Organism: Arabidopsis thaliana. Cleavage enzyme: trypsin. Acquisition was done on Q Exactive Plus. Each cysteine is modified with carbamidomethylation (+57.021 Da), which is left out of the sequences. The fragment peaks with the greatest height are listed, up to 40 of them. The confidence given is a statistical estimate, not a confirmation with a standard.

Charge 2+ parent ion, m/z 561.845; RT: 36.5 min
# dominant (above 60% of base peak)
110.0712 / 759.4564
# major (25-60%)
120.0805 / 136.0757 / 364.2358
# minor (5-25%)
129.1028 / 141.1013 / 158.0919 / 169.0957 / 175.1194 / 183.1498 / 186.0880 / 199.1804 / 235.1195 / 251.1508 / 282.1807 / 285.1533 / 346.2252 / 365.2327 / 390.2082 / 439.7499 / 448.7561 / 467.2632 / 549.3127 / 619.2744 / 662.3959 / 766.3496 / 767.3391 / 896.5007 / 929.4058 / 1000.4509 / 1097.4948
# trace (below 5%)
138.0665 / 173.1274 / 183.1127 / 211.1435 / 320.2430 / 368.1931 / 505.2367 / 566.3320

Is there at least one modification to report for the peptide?
No.

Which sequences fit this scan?
- LLHPILFGGR (prob. 99%)

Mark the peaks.
110.0712	imm(H)
120.0805	imm(F)
158.0919	y_1-NH3
175.1194	y_1
183.1498	PI-CO internal
199.1804	a_2
211.1435	PI internal
235.1195	HP internal
251.1508	LH internal
346.2252	b_3-H2O
364.2358	b_3
448.7561	y_8++
549.3127	y_5
662.3959	y_6
759.4564	y_7
896.5007	y_8